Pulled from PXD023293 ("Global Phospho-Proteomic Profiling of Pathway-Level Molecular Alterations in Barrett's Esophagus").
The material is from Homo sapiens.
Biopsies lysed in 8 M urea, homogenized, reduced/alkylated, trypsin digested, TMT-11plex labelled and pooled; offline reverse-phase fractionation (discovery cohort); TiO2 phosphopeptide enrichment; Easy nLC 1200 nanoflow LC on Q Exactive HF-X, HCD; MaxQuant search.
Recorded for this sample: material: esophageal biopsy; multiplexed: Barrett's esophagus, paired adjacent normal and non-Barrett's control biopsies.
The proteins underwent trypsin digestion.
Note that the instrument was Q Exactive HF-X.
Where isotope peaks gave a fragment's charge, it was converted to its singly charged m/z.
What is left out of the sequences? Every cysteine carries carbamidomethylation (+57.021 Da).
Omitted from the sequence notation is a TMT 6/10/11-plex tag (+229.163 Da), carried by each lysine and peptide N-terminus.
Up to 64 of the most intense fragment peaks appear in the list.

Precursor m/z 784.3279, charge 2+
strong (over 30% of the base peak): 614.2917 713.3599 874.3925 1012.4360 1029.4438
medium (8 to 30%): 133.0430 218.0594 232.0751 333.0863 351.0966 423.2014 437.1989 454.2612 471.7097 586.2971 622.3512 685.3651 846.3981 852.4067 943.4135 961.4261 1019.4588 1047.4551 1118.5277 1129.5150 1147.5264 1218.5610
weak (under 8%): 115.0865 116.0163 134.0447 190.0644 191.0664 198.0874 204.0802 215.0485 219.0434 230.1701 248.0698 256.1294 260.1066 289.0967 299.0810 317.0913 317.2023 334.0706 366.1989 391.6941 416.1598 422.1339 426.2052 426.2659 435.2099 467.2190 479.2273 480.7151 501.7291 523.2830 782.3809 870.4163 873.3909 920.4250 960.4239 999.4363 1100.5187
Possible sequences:
- SHCVCSSVACGD (prob. 99%)
PTMs: only the fixed ones
Calculated monoisotopic mass: 1566.6428 Da
Share of listed intensity explained: 56%
Backbone bonds with an ion: 11 of 11
Protein: Mucin-6 (MUC6, Q6W4X9)
Organism: Homo sapiens
Observed mass: 1566.641 Da
Peptide ends: one end was not made by the enzyme
Residues whose order the peaks leave open: none
Peak assignments:
b7-H2O	1029.4438
b4	713.3599
b3	614.2917
y3	351.0966
C(cam) immonium	133.0430
a4	685.3651
int(AC)	232.0751
b2	454.2612
a7	1019.4588
a3	586.2971
b7	1047.4551
int(CG)	218.0594
y3-H2O	333.0863
b6-H2O(2+)	471.7097
int(AC-CO)	204.0802
y1	134.0447
b6(2+)	480.7151
whole tag	230.1701
b1	317.2023
b5	873.3909
y4	422.1339
int(ACG)	289.0967
y2	191.0664
int(CG-CO)	190.0644
a2	426.2659
int(CV)	260.1066
int(CS)	248.0698
b6	960.4239